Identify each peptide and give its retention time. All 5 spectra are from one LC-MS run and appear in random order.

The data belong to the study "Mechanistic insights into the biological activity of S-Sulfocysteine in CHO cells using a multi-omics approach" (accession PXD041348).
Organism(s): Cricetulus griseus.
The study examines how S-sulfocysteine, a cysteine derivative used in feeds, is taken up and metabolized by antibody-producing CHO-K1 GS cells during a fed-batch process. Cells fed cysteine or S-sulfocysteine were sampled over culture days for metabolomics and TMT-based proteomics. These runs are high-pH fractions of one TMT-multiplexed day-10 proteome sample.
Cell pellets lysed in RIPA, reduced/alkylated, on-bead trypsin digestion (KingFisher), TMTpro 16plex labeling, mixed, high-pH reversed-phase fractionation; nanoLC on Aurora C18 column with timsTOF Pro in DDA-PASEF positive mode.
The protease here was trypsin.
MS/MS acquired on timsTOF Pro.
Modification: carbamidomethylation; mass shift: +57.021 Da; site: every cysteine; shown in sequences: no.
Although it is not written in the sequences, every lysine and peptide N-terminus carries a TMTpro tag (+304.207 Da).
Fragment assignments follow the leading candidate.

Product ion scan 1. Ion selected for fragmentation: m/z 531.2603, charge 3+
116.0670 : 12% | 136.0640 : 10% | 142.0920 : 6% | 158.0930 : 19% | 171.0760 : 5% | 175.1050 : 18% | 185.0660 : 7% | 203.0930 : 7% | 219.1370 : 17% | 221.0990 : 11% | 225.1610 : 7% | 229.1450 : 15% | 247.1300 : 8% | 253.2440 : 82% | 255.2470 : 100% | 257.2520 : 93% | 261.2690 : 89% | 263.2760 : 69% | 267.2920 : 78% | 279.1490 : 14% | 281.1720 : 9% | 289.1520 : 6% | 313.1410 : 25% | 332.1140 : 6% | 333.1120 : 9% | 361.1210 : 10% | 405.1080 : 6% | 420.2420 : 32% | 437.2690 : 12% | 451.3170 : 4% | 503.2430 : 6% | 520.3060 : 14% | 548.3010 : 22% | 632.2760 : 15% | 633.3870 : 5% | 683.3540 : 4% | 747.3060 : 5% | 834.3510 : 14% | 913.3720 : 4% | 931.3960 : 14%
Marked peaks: 503.2430 = y4, 632.2760 = y5 +E, 747.3060 = y6 +D, 834.3510 = y7 +S, 931.3960 = y8 +P, 420.2420 = b1 +D, 548.3010 = b2 +Q, 158.0930 = y1-NH3, 913.3720 = y8-H2O, 520.3060 = a2, 633.3870 = a3
Candidate: DQLPSDEACPR (0.99)
tR = 61.0 min

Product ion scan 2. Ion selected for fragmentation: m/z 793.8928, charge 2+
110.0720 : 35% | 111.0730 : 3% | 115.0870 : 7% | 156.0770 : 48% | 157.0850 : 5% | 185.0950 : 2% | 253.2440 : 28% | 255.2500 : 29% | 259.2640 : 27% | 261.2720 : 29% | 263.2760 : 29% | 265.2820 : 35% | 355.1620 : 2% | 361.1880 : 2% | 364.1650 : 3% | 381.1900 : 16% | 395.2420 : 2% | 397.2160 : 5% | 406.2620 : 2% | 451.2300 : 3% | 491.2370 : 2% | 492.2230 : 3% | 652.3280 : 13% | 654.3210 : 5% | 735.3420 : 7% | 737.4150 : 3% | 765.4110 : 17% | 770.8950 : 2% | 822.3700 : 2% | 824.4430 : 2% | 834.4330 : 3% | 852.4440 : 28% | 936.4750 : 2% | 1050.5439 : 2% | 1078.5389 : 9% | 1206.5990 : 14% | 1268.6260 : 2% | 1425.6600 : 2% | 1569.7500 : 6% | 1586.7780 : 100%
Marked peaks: 156.0770 = y1 +H, 381.1900 = y3 +PQ, 735.3420 = y6 +PEQ, 822.3700 = y7 +S, 406.2620 = b1 +T, 652.3280 = b3 +MD, 765.4110 = b4 +I, 852.4440 = b5 +S, 1078.5389 = b7 +PE, 1206.5990 = b8 +Q, 364.1650 = y3-NH3, 491.2370 = y4-H2O, 492.2230 = y4-NH3, 834.4330 = b5-H2O, 737.4150 = a4, 1050.5439 = a7, 1586.7780 = precursor, 355.1620 = int. PEQ, 110.0720 = Imm-H
Candidate: TMDISPEQPQH (0.99)
tR = 74.5 min

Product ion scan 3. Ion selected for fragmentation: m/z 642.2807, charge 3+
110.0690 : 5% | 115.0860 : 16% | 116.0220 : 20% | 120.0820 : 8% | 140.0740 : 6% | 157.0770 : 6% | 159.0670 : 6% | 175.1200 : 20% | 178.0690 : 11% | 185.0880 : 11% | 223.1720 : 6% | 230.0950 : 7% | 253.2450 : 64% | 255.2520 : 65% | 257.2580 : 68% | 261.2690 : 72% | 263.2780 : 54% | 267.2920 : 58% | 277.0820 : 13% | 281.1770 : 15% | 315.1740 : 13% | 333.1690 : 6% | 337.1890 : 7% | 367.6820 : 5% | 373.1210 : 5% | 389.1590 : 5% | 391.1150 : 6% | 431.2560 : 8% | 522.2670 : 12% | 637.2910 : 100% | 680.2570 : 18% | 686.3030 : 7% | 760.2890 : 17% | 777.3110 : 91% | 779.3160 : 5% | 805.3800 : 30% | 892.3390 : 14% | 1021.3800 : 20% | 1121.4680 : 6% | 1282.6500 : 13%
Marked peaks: 175.1200 = y1 +R, 680.2570 = y5, 777.3110 = y6 +P, 389.1590 = y6++, 892.3390 = y7 +D, 1021.3800 = y8 +E, 522.2670 = b2 +GC, 637.2910 = b3 +D, 805.3800 = b5 +PA, 760.2890 = y6-NH3
Candidate: GCDPAVEDPCCANR (0.99)
tR = 60.0 min

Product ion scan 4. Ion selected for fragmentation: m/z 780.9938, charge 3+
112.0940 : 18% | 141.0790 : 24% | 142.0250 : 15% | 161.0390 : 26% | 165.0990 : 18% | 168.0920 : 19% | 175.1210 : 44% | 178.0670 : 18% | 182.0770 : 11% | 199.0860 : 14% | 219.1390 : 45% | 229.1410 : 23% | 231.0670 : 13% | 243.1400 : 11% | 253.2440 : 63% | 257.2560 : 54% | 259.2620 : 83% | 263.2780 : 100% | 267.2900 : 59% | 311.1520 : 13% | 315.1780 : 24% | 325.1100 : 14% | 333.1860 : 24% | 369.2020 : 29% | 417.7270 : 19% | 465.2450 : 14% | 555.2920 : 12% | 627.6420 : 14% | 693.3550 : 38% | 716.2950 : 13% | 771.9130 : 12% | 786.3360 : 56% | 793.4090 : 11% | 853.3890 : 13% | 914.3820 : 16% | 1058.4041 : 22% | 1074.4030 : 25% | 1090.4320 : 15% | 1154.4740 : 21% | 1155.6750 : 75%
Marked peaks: 175.1210 = y1 +R, 369.2020 = y3 +GH, 786.3360 = y7, 914.3820 = y8 +Q, 1074.4030 = y9 +C, 465.2450 = b1 +C, 693.3550 = b3 +LD, 853.3890 = b4 +C, 1154.4740 = b7 +ADD
Candidate: CLDCADDLCQACADGHR (0.99)
tR = 75.2 min

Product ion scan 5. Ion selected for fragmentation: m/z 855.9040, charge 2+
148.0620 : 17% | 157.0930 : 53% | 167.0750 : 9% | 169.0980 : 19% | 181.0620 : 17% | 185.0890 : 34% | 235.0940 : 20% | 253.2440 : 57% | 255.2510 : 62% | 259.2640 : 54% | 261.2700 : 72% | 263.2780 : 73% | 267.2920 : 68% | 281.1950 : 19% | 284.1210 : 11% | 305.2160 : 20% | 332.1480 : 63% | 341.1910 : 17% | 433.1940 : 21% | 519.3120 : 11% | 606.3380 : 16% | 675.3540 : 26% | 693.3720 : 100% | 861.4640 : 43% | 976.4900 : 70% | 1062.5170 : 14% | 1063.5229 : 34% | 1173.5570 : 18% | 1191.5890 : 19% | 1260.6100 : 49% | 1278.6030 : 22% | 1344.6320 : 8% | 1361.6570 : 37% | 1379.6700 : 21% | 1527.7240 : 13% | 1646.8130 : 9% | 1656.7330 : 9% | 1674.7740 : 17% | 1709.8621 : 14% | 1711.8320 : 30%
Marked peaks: 148.0620 = y1 +E, 235.0940 = y2 +S, 332.1480 = y3 +P, 433.1940 = y4 +T, 519.3120 = b2 +VD, 606.3380 = b3 +S, 693.3720 = b4 +S, 861.4640 = b6 +PA, 976.4900 = b7 +D, 1063.5229 = b8 +S, 1191.5890 = b9 +Q, 1278.6030 = b10 +S, 1379.6700 = b11 +T, 675.3540 = b4-H2O, 1173.5570 = b9-H2O, 1260.6100 = b10-H2O, 1361.6570 = b11-H2O, 169.0980 = int. PA, 305.2160 = intact tag
Candidate: VDSSPADSQSTPSE (0.99)
tR = 63.5 min